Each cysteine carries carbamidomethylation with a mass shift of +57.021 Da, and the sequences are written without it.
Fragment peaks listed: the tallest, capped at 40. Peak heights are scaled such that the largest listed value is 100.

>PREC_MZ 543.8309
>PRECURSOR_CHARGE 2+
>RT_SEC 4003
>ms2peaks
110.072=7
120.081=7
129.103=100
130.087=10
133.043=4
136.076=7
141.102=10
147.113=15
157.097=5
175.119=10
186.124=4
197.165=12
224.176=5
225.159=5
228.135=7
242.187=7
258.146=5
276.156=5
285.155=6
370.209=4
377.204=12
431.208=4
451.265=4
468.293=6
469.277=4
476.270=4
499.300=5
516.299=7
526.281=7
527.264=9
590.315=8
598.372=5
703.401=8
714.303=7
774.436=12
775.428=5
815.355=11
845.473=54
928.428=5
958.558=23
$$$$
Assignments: y1-H2O (129.103), y1-NH3 (130.087), y1 (147.113), b2-H2O (224.176), b2-NH3 (225.159), b2 (242.187), y2-H2O (258.146), y2 (276.156), int(AALN) (370.209), y3 (377.204), y4 (476.270), y5 (590.315), y6 (703.401), y7 (774.436), y8 (845.473), y9 (958.558)
First choice: KLAALNVTEK
Confidence: confident
Modified residues: none | Monoisotopic mass: 1085.6445 Da | Precursor error: +2.6 ppm | From protein: Small subunit processome component 20 homolog (UTP20, O75691) | Location: 1503-1512 | Organism: Homo sapiens | Order taken from the database: none

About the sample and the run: The biological source of the sample is Homo sapiens. Enzyme: trypsin. Precursors were fragmented using HCD.